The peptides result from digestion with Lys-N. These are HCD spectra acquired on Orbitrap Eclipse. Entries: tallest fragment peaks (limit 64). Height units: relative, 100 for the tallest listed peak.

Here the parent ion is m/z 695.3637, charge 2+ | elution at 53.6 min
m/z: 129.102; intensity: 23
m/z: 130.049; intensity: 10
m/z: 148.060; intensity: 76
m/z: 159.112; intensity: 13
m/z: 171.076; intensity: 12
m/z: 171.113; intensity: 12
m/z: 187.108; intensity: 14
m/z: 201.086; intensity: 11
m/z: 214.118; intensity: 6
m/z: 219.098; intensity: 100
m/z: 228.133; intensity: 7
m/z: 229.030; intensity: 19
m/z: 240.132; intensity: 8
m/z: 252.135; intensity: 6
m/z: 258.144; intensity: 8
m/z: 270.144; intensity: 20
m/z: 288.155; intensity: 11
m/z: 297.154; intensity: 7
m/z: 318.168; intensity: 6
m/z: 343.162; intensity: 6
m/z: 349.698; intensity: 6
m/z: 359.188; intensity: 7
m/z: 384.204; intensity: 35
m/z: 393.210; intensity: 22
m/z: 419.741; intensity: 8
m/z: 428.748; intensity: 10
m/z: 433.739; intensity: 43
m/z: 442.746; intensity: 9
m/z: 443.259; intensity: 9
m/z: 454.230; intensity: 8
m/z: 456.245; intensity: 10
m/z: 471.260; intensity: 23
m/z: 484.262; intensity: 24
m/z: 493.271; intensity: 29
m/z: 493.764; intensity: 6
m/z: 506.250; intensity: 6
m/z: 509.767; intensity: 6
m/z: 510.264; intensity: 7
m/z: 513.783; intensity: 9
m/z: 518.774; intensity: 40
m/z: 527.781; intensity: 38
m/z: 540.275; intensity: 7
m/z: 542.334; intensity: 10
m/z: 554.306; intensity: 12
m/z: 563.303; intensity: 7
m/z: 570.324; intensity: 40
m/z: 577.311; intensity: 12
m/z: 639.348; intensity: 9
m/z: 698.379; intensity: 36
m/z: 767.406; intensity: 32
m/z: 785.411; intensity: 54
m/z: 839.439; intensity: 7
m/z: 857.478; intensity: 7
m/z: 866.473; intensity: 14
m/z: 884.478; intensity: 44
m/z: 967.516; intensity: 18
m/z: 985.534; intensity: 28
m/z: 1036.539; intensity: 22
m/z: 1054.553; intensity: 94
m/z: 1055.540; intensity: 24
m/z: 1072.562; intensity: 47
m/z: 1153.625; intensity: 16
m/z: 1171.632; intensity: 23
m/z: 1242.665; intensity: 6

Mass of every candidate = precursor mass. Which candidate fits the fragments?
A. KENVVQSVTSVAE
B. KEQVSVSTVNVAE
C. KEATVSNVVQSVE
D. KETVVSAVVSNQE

KENVVQSVTSVAE, labeled A.

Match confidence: 0.99
Peak annotations:
| m/z | ion |
|---|---|
| 130.049 | y1-H2O |
| 148.060 | y1 |
| 159.112 | internal SV-CO |
| 171.113 | internal VA |
| 187.108 | internal SV |
| 201.086 | y2-H2O |
| 214.118 | internal NV |
| 219.098 | y2 |
| 228.133 | internal VQ |
| 240.132 | b2-H2O |
| 258.144 | b2 |
| 270.144 | internal SVT-H2O |
| 288.155 | internal SVT |
| 318.168 | y3 |
| 343.162 | internal ENV |
| 349.698 | b6^2 |
| 384.204 | b7-H2O^2 |
| 393.210 | b7^2 |
| 433.739 | b8-H2O^2 |
| 442.746 | b8^2 |
| 443.259 | a4 |
| 454.230 | b4-NH3 |
| 471.260 | b4 |
| 484.262 | b9-H2O^2 |
| 493.271 | b9^2 |
| 506.250 | y5 |
| 527.781 | b10-H2O^2 |
| 570.324 | b5 |
| 577.311 | b11-H2O^2 |
| 698.379 | b6 |
| 767.406 | b7-H2O |
| 785.411 | b7 |
| 866.473 | b8-H2O |
| 884.478 | b8 |
| 967.516 | b9-H2O |
| 985.534 | b9 |
| 1054.553 | b10-H2O |
| 1055.540 | b10-NH3 |
| 1072.562 | b10 |
| 1153.625 | b11-H2O |
| 1171.632 | b11 |
| 1242.665 | b12 |